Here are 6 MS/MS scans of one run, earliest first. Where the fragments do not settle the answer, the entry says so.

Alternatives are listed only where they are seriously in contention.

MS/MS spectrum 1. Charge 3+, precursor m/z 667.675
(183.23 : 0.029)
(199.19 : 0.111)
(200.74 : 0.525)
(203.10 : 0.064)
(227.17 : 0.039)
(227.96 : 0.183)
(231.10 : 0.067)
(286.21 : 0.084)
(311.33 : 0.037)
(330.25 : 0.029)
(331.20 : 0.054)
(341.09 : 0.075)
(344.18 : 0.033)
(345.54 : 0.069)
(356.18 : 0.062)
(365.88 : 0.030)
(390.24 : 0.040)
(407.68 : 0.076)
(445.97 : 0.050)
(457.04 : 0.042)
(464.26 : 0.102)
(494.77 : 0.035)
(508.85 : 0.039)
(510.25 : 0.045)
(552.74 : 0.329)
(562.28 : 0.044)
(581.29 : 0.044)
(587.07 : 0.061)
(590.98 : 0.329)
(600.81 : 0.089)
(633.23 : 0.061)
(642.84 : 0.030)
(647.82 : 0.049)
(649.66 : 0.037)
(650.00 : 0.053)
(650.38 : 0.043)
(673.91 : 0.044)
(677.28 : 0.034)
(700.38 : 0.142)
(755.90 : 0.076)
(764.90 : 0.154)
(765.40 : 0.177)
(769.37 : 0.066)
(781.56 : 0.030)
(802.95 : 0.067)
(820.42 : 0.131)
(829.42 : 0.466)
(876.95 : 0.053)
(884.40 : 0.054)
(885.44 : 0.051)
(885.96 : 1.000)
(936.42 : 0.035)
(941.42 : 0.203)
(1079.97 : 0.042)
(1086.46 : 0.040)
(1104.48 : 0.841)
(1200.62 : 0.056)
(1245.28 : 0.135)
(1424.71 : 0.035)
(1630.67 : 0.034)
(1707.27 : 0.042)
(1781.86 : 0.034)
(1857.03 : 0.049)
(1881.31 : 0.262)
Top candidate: TEIEEAKPN(-nh3)GALDEVFKK - 35%
Assigned peaks:
(183.23 : 0.029) unknown
(199.19 : 0.111) unknown
(200.74 : 0.525) unknown
(203.10 : 0.064) a2
(227.17 : 0.039) unknown
(227.96 : 0.183) unknown
(231.10 : 0.067) b2
(286.21 : 0.084) unknown
(311.33 : 0.037) unknown
(330.25 : 0.029) unknown
(331.20 : 0.054) unknown
(341.09 : 0.075) unknown
(344.18 : 0.033) b3
(345.54 : 0.069) unknown
(356.18 : 0.062) unknown
(365.88 : 0.030) unknown
(390.24 : 0.040) unknown
(407.68 : 0.076) unknown
(445.97 : 0.050) unknown
(457.04 : 0.042) unknown
(464.26 : 0.102) unknown
(494.77 : 0.035) y9-18^2
(508.85 : 0.039) unknown
(510.25 : 0.045) unknown
(552.74 : 0.329) unknown
(562.28 : 0.044) unknown
(581.29 : 0.044) unknown
(587.07 : 0.061) unknown
(590.98 : 0.329) y16^3
(600.81 : 0.089) y11^2
(633.23 : 0.061) unknown
(642.84 : 0.030) unknown
(647.82 : 0.049) unknown
(649.66 : 0.037) unknown
(650.00 : 0.053) unknown
(650.38 : 0.043) y5
(673.91 : 0.044) unknown
(677.28 : 0.034) unknown
(700.38 : 0.142) y13^2
(755.90 : 0.076) y14-18^2
(764.90 : 0.154) y14^2
(765.40 : 0.177) y6
(769.37 : 0.066) unknown
(781.56 : 0.030) unknown
(802.95 : 0.067) unknown
(820.42 : 0.131) y15-18^2
(829.42 : 0.466) y15^2
(876.95 : 0.053) y16-18^2
(884.40 : 0.054) unknown
(885.44 : 0.051) unknown
(885.96 : 1.000) y16^2
(936.42 : 0.035) unknown
(941.42 : 0.203) unknown
(1079.97 : 0.042) unknown
(1086.46 : 0.040) unknown
(1104.48 : 0.841) unknown
(1200.62 : 0.056) y11
(1245.28 : 0.135) unknown
(1424.71 : 0.035) unknown
(1630.67 : 0.034) unknown
(1707.27 : 0.042) unknown
(1781.86 : 0.034) unknown
(1857.03 : 0.049) unknown
(1881.31 : 0.262) unknown

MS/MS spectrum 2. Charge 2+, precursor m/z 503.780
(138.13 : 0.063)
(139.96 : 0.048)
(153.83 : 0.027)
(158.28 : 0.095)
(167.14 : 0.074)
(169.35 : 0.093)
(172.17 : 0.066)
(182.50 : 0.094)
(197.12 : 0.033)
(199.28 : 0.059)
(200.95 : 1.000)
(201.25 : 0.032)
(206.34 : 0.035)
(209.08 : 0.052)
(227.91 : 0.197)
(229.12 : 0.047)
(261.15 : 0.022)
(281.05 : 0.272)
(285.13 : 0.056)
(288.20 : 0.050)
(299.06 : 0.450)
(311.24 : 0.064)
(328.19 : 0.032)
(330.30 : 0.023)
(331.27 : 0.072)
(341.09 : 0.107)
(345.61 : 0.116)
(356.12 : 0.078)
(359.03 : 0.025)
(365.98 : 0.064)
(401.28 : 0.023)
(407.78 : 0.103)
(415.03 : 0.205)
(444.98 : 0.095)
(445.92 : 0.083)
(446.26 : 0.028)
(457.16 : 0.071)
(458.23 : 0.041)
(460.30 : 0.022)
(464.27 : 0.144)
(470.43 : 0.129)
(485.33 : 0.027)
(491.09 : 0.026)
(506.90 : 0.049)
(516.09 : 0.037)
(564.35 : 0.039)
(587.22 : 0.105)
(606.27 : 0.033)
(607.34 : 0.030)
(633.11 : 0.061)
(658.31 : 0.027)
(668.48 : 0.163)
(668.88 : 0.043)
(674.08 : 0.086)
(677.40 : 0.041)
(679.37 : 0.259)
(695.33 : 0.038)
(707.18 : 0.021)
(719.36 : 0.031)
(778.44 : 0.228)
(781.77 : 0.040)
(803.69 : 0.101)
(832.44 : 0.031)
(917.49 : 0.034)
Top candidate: N(deam)LVDYLIR - 85%
Assigned peaks:
(138.13 : 0.063) unknown
(139.96 : 0.048) unknown
(153.83 : 0.027) unknown
(158.28 : 0.095) unknown
(167.14 : 0.074) unknown
(169.35 : 0.093) unknown
(172.17 : 0.066) unknown
(182.50 : 0.094) unknown
(197.12 : 0.033) unknown
(199.28 : 0.059) unknown
(200.95 : 1.000) unknown
(201.25 : 0.032) unknown
(206.34 : 0.035) unknown
(209.08 : 0.052) unknown
(227.91 : 0.197) unknown
(229.12 : 0.047) b2
(261.15 : 0.022) unknown
(281.05 : 0.272) unknown
(285.13 : 0.056) unknown
(288.20 : 0.050) y2
(299.06 : 0.450) unknown
(311.24 : 0.064) unknown
(328.19 : 0.032) b3
(330.30 : 0.023) unknown
(331.27 : 0.072) unknown
(341.09 : 0.107) unknown
(345.61 : 0.116) unknown
(356.12 : 0.078) unknown
(359.03 : 0.025) unknown
(365.98 : 0.064) unknown
(401.28 : 0.023) y3
(407.78 : 0.103) unknown
(415.03 : 0.205) unknown
(444.98 : 0.095) unknown
(445.92 : 0.083) unknown
(446.26 : 0.028) unknown
(457.16 : 0.071) unknown
(458.23 : 0.041) unknown
(460.30 : 0.022) unknown
(464.27 : 0.144) unknown
(470.43 : 0.129) unknown
(485.33 : 0.027) unknown
(491.09 : 0.026) unknown
(506.90 : 0.049) unknown
(516.09 : 0.037) unknown
(564.35 : 0.039) y4
(587.22 : 0.105) unknown
(606.27 : 0.033) b5
(607.34 : 0.030) unknown
(633.11 : 0.061) unknown
(658.31 : 0.027) unknown
(668.48 : 0.163) unknown
(668.88 : 0.043) unknown
(674.08 : 0.086) unknown
(677.40 : 0.041) unknown
(679.37 : 0.259) y5
(695.33 : 0.038) unknown
(707.18 : 0.021) unknown
(719.36 : 0.031) b6
(778.44 : 0.228) y6
(781.77 : 0.040) unknown
(803.69 : 0.101) unknown
(832.44 : 0.031) b7
(917.49 : 0.034) unknown

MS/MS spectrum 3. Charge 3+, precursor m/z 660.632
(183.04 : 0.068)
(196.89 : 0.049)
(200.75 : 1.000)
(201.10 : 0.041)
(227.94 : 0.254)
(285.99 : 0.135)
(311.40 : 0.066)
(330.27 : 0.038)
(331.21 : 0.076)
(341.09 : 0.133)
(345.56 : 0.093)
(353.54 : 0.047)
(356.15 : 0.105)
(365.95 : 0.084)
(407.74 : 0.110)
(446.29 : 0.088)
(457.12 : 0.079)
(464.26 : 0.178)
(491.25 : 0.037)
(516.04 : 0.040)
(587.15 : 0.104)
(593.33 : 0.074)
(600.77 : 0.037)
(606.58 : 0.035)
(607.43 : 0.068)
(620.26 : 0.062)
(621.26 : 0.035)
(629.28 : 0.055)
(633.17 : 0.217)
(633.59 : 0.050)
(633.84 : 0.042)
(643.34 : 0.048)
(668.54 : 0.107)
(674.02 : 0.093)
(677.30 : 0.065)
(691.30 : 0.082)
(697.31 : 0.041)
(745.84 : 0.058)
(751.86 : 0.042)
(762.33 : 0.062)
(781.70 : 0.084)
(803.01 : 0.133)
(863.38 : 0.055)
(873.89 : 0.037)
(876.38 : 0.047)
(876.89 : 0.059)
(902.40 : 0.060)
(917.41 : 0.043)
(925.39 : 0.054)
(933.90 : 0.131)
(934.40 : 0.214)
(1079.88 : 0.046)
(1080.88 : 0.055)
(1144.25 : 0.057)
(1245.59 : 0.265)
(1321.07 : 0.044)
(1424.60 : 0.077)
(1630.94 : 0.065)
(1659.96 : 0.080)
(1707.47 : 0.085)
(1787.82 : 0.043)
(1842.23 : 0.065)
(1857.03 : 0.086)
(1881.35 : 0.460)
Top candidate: IN[+0.9840]GGM[+15.9949]FVYAFTAAC[+58.0055]FHR - 75%
Assigned peaks:
(183.04 : 0.068) unknown
(196.89 : 0.049) unknown
(200.75 : 1.000) unknown
(201.10 : 0.041) unknown
(227.94 : 0.254) unknown
(285.99 : 0.135) unknown
(311.40 : 0.066) unknown
(330.27 : 0.038) unknown
(331.21 : 0.076) unknown
(341.09 : 0.133) unknown
(345.56 : 0.093) unknown
(353.54 : 0.047) unknown
(356.15 : 0.105) unknown
(365.95 : 0.084) unknown
(407.74 : 0.110) unknown
(446.29 : 0.088) unknown
(457.12 : 0.079) unknown
(464.26 : 0.178) unknown
(491.25 : 0.037) unknown
(516.04 : 0.040) unknown
(587.15 : 0.104) unknown
(593.33 : 0.074) unknown
(600.77 : 0.037) unknown
(606.58 : 0.035) unknown
(607.43 : 0.068) unknown
(620.26 : 0.062) y4
(621.26 : 0.035) unknown
(629.28 : 0.055) unknown
(633.17 : 0.217) unknown
(633.59 : 0.050) unknown
(633.84 : 0.042) unknown
(643.34 : 0.048) unknown
(668.54 : 0.107) unknown
(674.02 : 0.093) unknown
(677.30 : 0.065) unknown
(691.30 : 0.082) y5
(697.31 : 0.041) unknown
(745.84 : 0.058) y12^2
(751.86 : 0.042) unknown
(762.33 : 0.062) y6
(781.70 : 0.084) unknown
(803.01 : 0.133) unknown
(863.38 : 0.055) y7
(873.89 : 0.037) unknown
(876.38 : 0.047) y15^2
(876.89 : 0.059) y15^2 isotope
(902.40 : 0.060) unknown
(917.41 : 0.043) unknown
(925.39 : 0.054) y16-17^2
(933.90 : 0.131) y16^2
(934.40 : 0.214) y16^2 isotope
(1079.88 : 0.046) unknown
(1080.88 : 0.055) unknown
(1144.25 : 0.057) unknown
(1245.59 : 0.265) unknown
(1321.07 : 0.044) unknown
(1424.60 : 0.077) unknown
(1630.94 : 0.065) unknown
(1659.96 : 0.080) unknown
(1707.47 : 0.085) unknown
(1787.82 : 0.043) unknown
(1842.23 : 0.065) unknown
(1857.03 : 0.086) unknown
(1881.35 : 0.460) unknown

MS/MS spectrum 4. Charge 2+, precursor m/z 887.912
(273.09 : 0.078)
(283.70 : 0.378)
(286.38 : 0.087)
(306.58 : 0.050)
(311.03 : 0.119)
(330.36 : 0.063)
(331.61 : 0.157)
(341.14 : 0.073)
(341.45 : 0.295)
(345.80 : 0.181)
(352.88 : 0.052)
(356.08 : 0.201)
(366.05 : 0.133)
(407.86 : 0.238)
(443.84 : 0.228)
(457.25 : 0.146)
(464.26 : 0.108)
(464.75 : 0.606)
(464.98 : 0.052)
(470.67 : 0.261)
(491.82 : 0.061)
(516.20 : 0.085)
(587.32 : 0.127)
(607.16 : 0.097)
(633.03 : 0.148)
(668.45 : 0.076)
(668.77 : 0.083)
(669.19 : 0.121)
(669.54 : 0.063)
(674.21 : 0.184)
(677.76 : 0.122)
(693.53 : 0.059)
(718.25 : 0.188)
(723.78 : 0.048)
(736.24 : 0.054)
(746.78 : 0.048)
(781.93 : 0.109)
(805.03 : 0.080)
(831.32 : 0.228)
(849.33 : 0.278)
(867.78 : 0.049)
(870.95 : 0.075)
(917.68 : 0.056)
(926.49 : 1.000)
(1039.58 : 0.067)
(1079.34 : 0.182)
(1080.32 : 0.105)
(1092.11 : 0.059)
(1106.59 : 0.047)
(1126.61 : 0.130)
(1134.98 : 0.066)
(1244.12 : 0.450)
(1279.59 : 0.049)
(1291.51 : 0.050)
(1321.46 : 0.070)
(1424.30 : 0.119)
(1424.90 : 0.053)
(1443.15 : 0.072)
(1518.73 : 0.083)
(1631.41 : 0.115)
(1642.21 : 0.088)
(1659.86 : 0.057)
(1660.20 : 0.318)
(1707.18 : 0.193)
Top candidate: N[+0.9840]GC[+58.0055]SN[+0.9840]LSLPSEEPVIR - 65%
Assigned peaks:
(273.09 : 0.078) unknown
(283.70 : 0.378) unknown
(286.38 : 0.087) unknown
(306.58 : 0.050) unknown
(311.03 : 0.119) unknown
(330.36 : 0.063) unknown
(331.61 : 0.157) unknown
(341.14 : 0.073) unknown
(341.45 : 0.295) unknown
(345.80 : 0.181) unknown
(352.88 : 0.052) unknown
(356.08 : 0.201) unknown
(366.05 : 0.133) unknown
(407.86 : 0.238) unknown
(443.84 : 0.228) unknown
(457.25 : 0.146) unknown
(464.26 : 0.108) unknown
(464.75 : 0.606) unknown
(464.98 : 0.052) unknown
(470.67 : 0.261) unknown
(491.82 : 0.061) unknown
(516.20 : 0.085) unknown
(587.32 : 0.127) unknown
(607.16 : 0.097) unknown
(633.03 : 0.148) unknown
(668.45 : 0.076) unknown
(668.77 : 0.083) unknown
(669.19 : 0.121) unknown
(669.54 : 0.063) unknown
(674.21 : 0.184) unknown
(677.76 : 0.122) unknown
(693.53 : 0.059) unknown
(718.25 : 0.188) unknown
(723.78 : 0.048) unknown
(736.24 : 0.054) b7
(746.78 : 0.048) unknown
(781.93 : 0.109) unknown
(805.03 : 0.080) unknown
(831.32 : 0.228) b8-18
(849.33 : 0.278) b8
(867.78 : 0.049) unknown
(870.95 : 0.075) unknown
(917.68 : 0.056) unknown
(926.49 : 1.000) y8
(1039.58 : 0.067) y9
(1079.34 : 0.182) unknown
(1080.32 : 0.105) unknown
(1092.11 : 0.059) unknown
(1106.59 : 0.047) unknown
(1126.61 : 0.130) y10
(1134.98 : 0.066) unknown
(1244.12 : 0.450) unknown
(1279.59 : 0.049) unknown
(1291.51 : 0.050) b12
(1321.46 : 0.070) unknown
(1424.30 : 0.119) unknown
(1424.90 : 0.053) unknown
(1443.15 : 0.072) unknown
(1518.73 : 0.083) unknown
(1631.41 : 0.115) unknown
(1642.21 : 0.088) unknown
(1659.86 : 0.057) unknown
(1660.20 : 0.318) unknown
(1707.18 : 0.193) unknown

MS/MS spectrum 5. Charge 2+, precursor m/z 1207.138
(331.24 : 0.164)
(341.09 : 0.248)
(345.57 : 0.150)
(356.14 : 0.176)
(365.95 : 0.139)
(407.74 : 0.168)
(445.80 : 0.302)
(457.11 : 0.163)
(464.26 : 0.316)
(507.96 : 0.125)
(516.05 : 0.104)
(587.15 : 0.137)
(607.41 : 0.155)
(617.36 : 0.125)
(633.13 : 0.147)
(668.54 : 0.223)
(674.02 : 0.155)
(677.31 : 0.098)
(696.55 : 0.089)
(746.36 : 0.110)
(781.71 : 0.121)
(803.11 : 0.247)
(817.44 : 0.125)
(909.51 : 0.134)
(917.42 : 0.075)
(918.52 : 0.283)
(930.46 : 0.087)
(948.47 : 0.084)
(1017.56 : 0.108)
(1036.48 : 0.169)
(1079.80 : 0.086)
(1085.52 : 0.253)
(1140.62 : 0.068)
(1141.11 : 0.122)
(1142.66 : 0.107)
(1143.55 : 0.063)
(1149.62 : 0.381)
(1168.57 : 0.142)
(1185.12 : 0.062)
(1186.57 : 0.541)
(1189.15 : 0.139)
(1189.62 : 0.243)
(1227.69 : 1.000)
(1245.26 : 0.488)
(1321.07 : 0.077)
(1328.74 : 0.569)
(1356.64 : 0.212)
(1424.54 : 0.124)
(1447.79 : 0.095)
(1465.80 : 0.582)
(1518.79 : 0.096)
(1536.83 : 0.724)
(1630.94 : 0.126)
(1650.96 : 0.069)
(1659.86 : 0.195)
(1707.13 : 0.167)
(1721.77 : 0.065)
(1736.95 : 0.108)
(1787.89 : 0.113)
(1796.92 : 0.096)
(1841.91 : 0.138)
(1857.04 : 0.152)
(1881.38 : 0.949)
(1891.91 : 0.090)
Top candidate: DFLSDVSIAHTPLSLAQ(deam)LLDTR - 90%
Assigned peaks:
(331.24 : 0.164) unknown
(341.09 : 0.248) unknown
(345.57 : 0.150) unknown
(356.14 : 0.176) unknown
(365.95 : 0.139) unknown
(407.74 : 0.168) unknown
(445.80 : 0.302) unknown
(457.11 : 0.163) unknown
(464.26 : 0.316) unknown
(507.96 : 0.125) unknown
(516.05 : 0.104) unknown
(587.15 : 0.137) unknown
(607.41 : 0.155) unknown
(617.36 : 0.125) y5
(633.13 : 0.147) unknown
(668.54 : 0.223) unknown
(674.02 : 0.155) unknown
(677.31 : 0.098) b6
(696.55 : 0.089) unknown
(746.36 : 0.110) unknown
(781.71 : 0.121) unknown
(803.11 : 0.247) unknown
(817.44 : 0.125) y7
(909.51 : 0.134) y17-18^2
(917.42 : 0.075) unknown
(918.52 : 0.283) y17^2
(930.46 : 0.087) b9-18
(948.47 : 0.084) b9
(1017.56 : 0.108) y9
(1036.48 : 0.169) unknown
(1079.80 : 0.086) unknown
(1085.52 : 0.253) b10
(1140.62 : 0.068) y21-18^2
(1141.11 : 0.122) y21-17^2
(1142.66 : 0.107) unknown
(1143.55 : 0.063) unknown
(1149.62 : 0.381) y21^2
(1168.57 : 0.142) b11-18
(1185.12 : 0.062) unknown
(1186.57 : 0.541) b11
(1189.15 : 0.139) unknown
(1189.62 : 0.243) unknown
(1227.69 : 1.000) y11
(1245.26 : 0.488) unknown
(1321.07 : 0.077) unknown
(1328.74 : 0.569) y12
(1356.64 : 0.212) unknown
(1424.54 : 0.124) unknown
(1447.79 : 0.095) y13-18
(1465.80 : 0.582) y13
(1518.79 : 0.096) unknown
(1536.83 : 0.724) y14
(1630.94 : 0.126) unknown
(1650.96 : 0.069) unknown
(1659.86 : 0.195) unknown
(1707.13 : 0.167) unknown
(1721.77 : 0.065) unknown
(1736.95 : 0.108) y16
(1787.89 : 0.113) unknown
(1796.92 : 0.096) b17
(1841.91 : 0.138) unknown
(1857.04 : 0.152) unknown
(1881.38 : 0.949) unknown
(1891.91 : 0.090) unknown

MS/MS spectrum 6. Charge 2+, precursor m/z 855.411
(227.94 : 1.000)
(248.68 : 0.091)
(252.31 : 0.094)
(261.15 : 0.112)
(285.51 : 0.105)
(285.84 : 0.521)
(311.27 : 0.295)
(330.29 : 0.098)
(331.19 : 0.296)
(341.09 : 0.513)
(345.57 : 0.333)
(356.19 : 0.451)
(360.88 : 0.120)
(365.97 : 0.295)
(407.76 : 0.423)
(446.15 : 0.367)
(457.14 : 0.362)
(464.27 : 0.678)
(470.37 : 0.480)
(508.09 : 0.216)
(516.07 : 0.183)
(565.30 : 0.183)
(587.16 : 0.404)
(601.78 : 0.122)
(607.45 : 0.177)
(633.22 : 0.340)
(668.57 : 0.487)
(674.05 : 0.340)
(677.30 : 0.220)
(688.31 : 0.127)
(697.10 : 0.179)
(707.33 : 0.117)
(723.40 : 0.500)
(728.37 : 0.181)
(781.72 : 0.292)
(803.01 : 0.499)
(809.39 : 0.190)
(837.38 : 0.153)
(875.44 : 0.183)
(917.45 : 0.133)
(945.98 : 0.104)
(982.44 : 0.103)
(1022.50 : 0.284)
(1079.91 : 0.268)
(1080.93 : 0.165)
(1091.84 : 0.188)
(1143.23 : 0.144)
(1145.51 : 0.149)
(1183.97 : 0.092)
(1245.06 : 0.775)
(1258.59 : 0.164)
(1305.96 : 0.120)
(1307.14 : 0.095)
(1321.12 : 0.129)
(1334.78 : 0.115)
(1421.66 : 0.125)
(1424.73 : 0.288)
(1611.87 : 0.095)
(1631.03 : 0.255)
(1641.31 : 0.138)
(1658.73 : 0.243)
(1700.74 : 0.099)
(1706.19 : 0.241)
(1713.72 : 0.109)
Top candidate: N(deam)AATSEIFFYIYNR - 45%
Assigned peaks:
(227.94 : 1.000) unknown
(248.68 : 0.091) unknown
(252.31 : 0.094) unknown
(261.15 : 0.112) unknown
(285.51 : 0.105) unknown
(285.84 : 0.521) unknown
(311.27 : 0.295) unknown
(330.29 : 0.098) unknown
(331.19 : 0.296) unknown
(341.09 : 0.513) unknown
(345.57 : 0.333) unknown
(356.19 : 0.451) unknown
(360.88 : 0.120) unknown
(365.97 : 0.295) unknown
(407.76 : 0.423) unknown
(446.15 : 0.367) unknown
(457.14 : 0.362) unknown
(464.27 : 0.678) unknown
(470.37 : 0.480) unknown
(508.09 : 0.216) unknown
(516.07 : 0.183) unknown
(565.30 : 0.183) y4
(587.16 : 0.404) unknown
(601.78 : 0.122) unknown
(607.45 : 0.177) unknown
(633.22 : 0.340) unknown
(668.57 : 0.487) unknown
(674.05 : 0.340) unknown
(677.30 : 0.220) unknown
(688.31 : 0.127) b7
(697.10 : 0.179) unknown
(707.33 : 0.117) unknown
(723.40 : 0.500) unknown
(728.37 : 0.181) y5
(781.72 : 0.292) unknown
(803.01 : 0.499) unknown
(809.39 : 0.190) unknown
(837.38 : 0.153) unknown
(875.44 : 0.183) y6
(917.45 : 0.133) unknown
(945.98 : 0.104) unknown
(982.44 : 0.103) b9
(1022.50 : 0.284) y7
(1079.91 : 0.268) unknown
(1080.93 : 0.165) unknown
(1091.84 : 0.188) unknown
(1143.23 : 0.144) unknown
(1145.51 : 0.149) b10
(1183.97 : 0.092) unknown
(1245.06 : 0.775) unknown
(1258.59 : 0.164) b11
(1305.96 : 0.120) unknown
(1307.14 : 0.095) unknown
(1321.12 : 0.129) unknown
(1334.78 : 0.115) unknown
(1421.66 : 0.125) b12
(1424.73 : 0.288) unknown
(1611.87 : 0.095) unknown
(1631.03 : 0.255) unknown
(1641.31 : 0.138) unknown
(1658.73 : 0.243) unknown
(1700.74 : 0.099) unknown
(1706.19 : 0.241) unknown
(1713.72 : 0.109) unknown

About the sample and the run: Organism: Bombyx mori. Digest: trypsin. Spectra from LTQ Orbitrap.